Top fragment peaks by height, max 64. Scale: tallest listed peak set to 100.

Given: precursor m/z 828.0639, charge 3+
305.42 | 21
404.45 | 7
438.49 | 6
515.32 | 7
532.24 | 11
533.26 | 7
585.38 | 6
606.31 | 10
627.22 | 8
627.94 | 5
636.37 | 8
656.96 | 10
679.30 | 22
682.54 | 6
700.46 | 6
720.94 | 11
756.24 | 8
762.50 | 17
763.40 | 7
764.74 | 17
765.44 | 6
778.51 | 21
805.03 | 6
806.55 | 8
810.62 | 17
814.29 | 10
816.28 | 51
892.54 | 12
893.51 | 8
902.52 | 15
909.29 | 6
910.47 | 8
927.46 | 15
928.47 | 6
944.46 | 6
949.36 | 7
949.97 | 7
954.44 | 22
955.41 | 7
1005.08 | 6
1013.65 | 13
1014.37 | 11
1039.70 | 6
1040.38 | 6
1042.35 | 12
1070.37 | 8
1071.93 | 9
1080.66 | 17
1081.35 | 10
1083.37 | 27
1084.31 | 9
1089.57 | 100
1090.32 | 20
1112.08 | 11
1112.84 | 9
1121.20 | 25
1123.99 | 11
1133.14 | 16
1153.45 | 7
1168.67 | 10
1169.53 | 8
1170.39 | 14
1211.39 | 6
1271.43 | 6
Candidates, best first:
1. IQTIENDLDQTQEQFM[Oxidation]QVSAK (99%)
Error: +0.2 ppm; Explained intensity: 66%; Backbone bonds with an ion: 16 of 20; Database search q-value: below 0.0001
Assignments:
m/z 515.32: y5-NH3
m/z 532.24: y5
m/z 585.38: b5
m/z 606.31: y10++
m/z 627.22: b11-H2O++
m/z 636.37: b11++
m/z 656.96: y11++
m/z 679.30: y6
m/z 700.46: b12++
m/z 720.94: y12++
m/z 764.74: b13++
m/z 778.51: y13++
m/z 814.29: b7
m/z 892.54: y15++
m/z 902.52: b15++
m/z 910.47: b8-NH3
m/z 927.46: b8
m/z 928.47: b8 13C
m/z 949.36: y16++
m/z 954.44: y8
m/z 955.41: y8 13C
m/z 1005.08: y17-H2O++
m/z 1014.37: y17++ or a9
m/z 1042.35: b9
m/z 1070.37: y18++
m/z 1080.66: b18-H2O++
m/z 1083.37: y9
m/z 1084.31: y9 13C
m/z 1089.57: b18++
m/z 1112.08: y19-H2O++
m/z 1121.20: y19++
m/z 1123.99: b19-H2O++
m/z 1133.14: b19++
m/z 1153.45: b10-NH3
m/z 1168.67: b20++
m/z 1170.39: b10
m/z 1211.39: y10
m/z 1271.43: b11

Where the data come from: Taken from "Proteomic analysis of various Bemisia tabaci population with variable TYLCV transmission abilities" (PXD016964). Sampled organism(s): Bemisia tabaci. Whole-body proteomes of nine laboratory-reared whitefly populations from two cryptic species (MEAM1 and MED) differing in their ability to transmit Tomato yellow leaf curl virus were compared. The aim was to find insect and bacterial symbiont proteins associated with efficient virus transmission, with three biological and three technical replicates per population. Sample details: material: whole adult insects; medium: cotton seedlings. The proteins underwent trypsin digestion. Measurements were performed with LTQ Orbitrap Velos as the instrument. The fragment scans are low resolution (about ±0.5 m/z).